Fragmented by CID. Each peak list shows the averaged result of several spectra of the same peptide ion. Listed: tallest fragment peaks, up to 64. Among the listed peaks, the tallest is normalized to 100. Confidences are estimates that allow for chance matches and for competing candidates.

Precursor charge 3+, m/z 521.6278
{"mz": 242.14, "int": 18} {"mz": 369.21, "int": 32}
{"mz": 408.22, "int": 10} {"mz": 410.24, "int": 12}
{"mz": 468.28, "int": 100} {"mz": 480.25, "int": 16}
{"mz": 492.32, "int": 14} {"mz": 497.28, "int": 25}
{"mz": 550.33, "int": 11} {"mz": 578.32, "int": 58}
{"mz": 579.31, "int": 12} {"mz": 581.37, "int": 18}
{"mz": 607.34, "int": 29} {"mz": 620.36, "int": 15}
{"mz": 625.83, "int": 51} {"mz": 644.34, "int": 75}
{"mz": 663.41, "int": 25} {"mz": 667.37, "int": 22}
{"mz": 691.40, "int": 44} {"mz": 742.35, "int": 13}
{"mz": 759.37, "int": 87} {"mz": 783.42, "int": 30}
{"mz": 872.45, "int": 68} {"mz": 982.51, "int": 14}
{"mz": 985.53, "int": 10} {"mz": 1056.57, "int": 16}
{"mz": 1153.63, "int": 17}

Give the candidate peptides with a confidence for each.
1. AGLAPPAIIDFQPPR: 99%

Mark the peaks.
242.14: b3, 369.21: y3, 410.24: b5, 480.25: y4-NH3, 492.32: internal-PPAII, 497.28: y4, 550.33: a7, 578.32: b7, 579.31: b7 13C, 607.34: internal-PPAIID, 625.83: y11^2, 644.34: y5, 663.41: a8, 691.40: b8, 742.35: y6-NH3, 759.37: y6, 872.45: y7, 985.53: y8, 1056.57: y9, 1153.63: y10

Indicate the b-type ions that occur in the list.
b3, b5, b7 and b8.

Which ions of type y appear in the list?
y3, y4, y5, y6, y7, y8, y9, y10 and y11.

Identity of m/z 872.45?
You are looking at y7 at m/z 872.45, which corresponds to the last 7 residues (IDFQPPR), charge 1+.